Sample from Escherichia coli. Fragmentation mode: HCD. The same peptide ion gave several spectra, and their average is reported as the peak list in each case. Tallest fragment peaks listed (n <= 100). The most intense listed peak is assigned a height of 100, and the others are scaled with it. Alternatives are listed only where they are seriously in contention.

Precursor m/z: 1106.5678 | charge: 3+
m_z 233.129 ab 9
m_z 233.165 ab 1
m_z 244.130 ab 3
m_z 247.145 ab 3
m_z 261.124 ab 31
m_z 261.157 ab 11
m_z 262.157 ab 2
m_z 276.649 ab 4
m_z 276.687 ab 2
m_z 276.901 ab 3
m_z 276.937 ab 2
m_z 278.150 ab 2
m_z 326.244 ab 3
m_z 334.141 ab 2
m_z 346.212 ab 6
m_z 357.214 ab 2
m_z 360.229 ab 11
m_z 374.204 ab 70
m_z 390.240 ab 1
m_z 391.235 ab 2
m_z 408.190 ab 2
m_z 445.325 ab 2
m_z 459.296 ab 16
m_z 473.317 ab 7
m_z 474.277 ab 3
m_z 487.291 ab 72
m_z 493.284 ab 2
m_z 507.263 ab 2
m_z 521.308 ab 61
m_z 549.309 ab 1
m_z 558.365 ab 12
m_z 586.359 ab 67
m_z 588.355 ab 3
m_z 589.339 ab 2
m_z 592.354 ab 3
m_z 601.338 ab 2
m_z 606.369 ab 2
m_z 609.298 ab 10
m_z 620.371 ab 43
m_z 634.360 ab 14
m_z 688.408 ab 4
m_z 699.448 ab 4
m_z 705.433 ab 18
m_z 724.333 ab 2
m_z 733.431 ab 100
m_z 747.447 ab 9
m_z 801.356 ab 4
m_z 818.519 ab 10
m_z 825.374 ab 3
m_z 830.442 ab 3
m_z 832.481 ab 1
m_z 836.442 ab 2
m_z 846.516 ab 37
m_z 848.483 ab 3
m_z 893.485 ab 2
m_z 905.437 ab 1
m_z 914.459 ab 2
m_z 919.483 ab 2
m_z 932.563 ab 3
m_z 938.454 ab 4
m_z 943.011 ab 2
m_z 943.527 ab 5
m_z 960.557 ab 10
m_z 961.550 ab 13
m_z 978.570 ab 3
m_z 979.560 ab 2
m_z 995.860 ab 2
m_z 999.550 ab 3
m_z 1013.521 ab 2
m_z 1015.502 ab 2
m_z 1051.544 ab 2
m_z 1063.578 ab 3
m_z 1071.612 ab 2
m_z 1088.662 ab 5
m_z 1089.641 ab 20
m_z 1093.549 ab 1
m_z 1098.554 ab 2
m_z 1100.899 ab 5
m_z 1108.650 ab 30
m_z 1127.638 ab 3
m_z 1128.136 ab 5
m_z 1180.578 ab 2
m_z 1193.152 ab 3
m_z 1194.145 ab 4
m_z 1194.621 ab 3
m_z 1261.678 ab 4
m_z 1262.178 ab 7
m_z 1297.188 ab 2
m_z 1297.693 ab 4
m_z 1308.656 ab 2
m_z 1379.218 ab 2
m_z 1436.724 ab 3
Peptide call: FGELDYAHMKELVLGVVSHNFRPEFINR (prob. 90%)
Mods: none | Chemical formula: C152H229N41O41S | Theoretical neutral mass: 3316.6815 Da | Explained intensity: 5% | Bonds covered: 7 of 27
Peak annotations: y4 549.309, y14^2 836.442, y19^2 1127.638, y20^2 1193.152, y21^2 1261.678, y22^2 1297.188, b3 334.141, parent-NH3^3 1100.899, y19^2+i 1128.136, y21^2+i 1262.178, y22^2+i 1297.693